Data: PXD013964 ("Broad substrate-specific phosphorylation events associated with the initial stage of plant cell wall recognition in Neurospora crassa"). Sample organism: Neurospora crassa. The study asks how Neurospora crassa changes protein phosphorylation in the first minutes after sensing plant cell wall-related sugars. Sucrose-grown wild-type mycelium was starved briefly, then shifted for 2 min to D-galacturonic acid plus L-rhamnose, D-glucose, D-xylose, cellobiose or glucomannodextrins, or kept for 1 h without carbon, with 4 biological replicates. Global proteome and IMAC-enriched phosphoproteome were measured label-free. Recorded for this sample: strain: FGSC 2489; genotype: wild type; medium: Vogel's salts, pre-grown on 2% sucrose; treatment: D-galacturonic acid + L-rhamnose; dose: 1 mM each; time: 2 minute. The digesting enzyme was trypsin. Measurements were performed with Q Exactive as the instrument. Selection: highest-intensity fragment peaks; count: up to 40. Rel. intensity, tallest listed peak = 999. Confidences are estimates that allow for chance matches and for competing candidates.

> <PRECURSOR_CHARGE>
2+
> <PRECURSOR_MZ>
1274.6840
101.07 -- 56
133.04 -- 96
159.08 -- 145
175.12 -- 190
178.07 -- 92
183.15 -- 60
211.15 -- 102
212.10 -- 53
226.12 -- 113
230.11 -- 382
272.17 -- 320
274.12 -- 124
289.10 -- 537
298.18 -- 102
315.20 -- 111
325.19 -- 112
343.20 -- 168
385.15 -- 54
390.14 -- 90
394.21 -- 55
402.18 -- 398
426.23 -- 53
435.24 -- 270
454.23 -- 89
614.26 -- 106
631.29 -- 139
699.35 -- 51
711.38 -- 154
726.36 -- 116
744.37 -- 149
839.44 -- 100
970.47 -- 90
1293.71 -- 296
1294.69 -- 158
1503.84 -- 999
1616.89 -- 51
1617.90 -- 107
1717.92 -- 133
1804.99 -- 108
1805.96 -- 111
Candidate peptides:
#1 SAALC(cam)QLSTLPLPLLMQYIYPR, 99%
Precursor mass error: -2.3 ppm; Explained intensity: 81%; Source protein: Protein transport protein sec24 (sec24, Q7S4P3); Position in protein: 772-793; Organism: Neurospora crassa; Measured neutral mass: 2547.353 Da; Residues the ladder does not order: S1-A2, C5-Q6, S8-L10, P11-L12, P13-L15, Y18-I19
What each peak is:
101.07,Imm-Q
133.04,Imm-C(cam)
159.08,b2
175.12,y1
183.15,int. LP-CO
211.15,int. LP
212.10,b3-H2O
230.11,b3
272.17,y2
274.12,int. LC(cam)
289.10,int. C(cam)Q
315.20,a4
325.19,b4-H2O
343.20,b4
402.18,int. LC(cam)Q
435.24,y3
614.26,b6-NH3
631.29,b6
711.38,y5
726.36,b7-H2O
744.37,b7
839.44,y6
970.47,y7
1293.71,y10
1503.84,y12
1804.99,y15